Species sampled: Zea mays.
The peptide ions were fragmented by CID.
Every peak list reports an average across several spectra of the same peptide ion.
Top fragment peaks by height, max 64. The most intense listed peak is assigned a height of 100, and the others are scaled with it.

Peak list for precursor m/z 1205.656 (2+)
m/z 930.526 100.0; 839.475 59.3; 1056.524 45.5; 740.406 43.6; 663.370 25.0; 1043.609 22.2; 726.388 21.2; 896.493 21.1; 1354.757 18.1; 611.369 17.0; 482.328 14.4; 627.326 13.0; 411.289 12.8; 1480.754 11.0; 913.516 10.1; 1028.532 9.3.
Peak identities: {"y5": 663.370, "y8": 930.526, "y9": 1043.609, "y12": 1354.757, "b4": 411.289, "b5": 482.328, "b6": 611.369, "b7": 740.406, "b8": 839.475, "b9": 896.493, "b10": 1056.524, "b14": 1480.754, "a10": 1028.532}
Top candidate: LALIAEEVGC(cam)PDVIPAVQQFLK [0.90]
Modified residues: carbamidomethylation on C10 | Molecular formula: C110H180N26O32S | Share of listed intensity explained: 90% | Order taken from the database: L1-I4, P11-V13, P15-V17, Q18-K22